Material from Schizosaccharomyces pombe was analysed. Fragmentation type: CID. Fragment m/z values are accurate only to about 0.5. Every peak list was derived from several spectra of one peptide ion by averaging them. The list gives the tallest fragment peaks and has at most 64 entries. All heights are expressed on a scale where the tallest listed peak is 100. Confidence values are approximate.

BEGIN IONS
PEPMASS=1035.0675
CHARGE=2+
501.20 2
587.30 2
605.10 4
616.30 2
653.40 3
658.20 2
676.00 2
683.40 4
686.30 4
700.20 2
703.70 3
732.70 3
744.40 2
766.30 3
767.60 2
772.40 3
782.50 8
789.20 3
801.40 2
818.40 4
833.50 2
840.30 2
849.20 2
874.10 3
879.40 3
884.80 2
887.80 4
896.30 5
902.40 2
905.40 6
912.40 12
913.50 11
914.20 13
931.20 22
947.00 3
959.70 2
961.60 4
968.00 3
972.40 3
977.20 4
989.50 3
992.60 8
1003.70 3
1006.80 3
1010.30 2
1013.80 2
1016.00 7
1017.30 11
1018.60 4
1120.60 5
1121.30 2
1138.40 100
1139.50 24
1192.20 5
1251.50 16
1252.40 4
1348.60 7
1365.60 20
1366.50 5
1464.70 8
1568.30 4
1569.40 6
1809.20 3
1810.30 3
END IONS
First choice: GGYLDVVNIPEPAKDQILK
Chance of being right: 99%
Modifications: none; Elemental formula: C94H153N23O29; Calculated mass: 2068.1205 Da; Intensity explained: 64%; Protein: Putative alanine aminotransferase (alt1, Q10334); Order not shown by the fragments: G1-D5, P10-E11, P12-A13, Q16-K19
Annotation:
m/z 501.20: y4+
m/z 616.30: y5+
m/z 744.40: y6+
m/z 912.40: y8+
m/z 1138.40: y10+
m/z 1251.50: y11+
m/z 1365.60: y12+
m/z 683.40: y12++
m/z 1464.70: y13+
m/z 732.70: y13++
m/z 782.50: y14++
m/z 605.10: b6+
m/z 818.40: b8+
m/z 931.20: b9+
m/z 1120.60: y10-H2O+
m/z 1348.60: y12-NH3+
m/z 587.30: b6-H2O+
m/z 686.30: b7-H2O+
m/z 914.20: b9-NH3+
m/z 1010.30: b10-H2O+
m/z 1139.50: y10+ 13C
m/z 1252.40: y11+ 13C
m/z 1366.50: y12+ 13C